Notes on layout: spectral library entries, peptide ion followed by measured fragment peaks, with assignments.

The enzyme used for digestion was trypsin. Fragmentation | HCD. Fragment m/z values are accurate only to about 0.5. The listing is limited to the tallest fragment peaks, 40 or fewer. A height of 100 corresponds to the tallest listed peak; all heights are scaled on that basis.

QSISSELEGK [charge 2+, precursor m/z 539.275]
115.1 18
129.2 21 y1-H2O
147.1 15 y1
159.1 28
160.1 22
171.1 12
175.1 18
176.1 13
178.1 100
179.1 13
180.1 17
188.1 10 a2
192.0 17
193.0 10
194.1 9
195.1 10
198.2 14 b2-H2O
204.2 26 y2
210.1 100
211.1 13
212.1 29
246.2 18
304.2 9
310.1 16
315.3 14 y3-H2O
359.2 10
399.3 9 b4-NH3
427.2 9
446.3 10 y4
519.4 25
520.4 19
530.4 20 precursor-H2O++
614.4 14 b6-H2O
632.5 13 b6
633.5 9
662.5 10 y6
749.5 29 y7
750.6 11 y7 iso1
818.6 10
819.6 12
Probability correct: 99%

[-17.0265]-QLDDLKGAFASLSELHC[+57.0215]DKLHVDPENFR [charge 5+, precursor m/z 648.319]
173.2 34
178.1 11
197.2 24 a2
201.2 11
217.1 10
219.2 11
225.1 11 b2
231.1 14
235.1 18
330.3 12
334.1 10
340.2 10 b3
404.3 13
455.2 26 b4
456.3 12
507.3 16 y8++
561.4 10
568.3 11 b5
594.4 13 y14+++
595.0 13
629.4 10
662.4 100 y5
663.4 39 y5 iso1
664.4 16
666.2 12
704.1 10 y17+++
733.1 12 y18+++
733.4 21
746.5 12
753.5 21 b7
756.5 21
765.5 19 y12++
777.5 32 y6
824.6 60 b8
825.6 23 b8 iso1
834.1 23 y13++
834.5 16
835.0 15
876.6 16 y7
1013.7 25 y8
Probability correct: 99%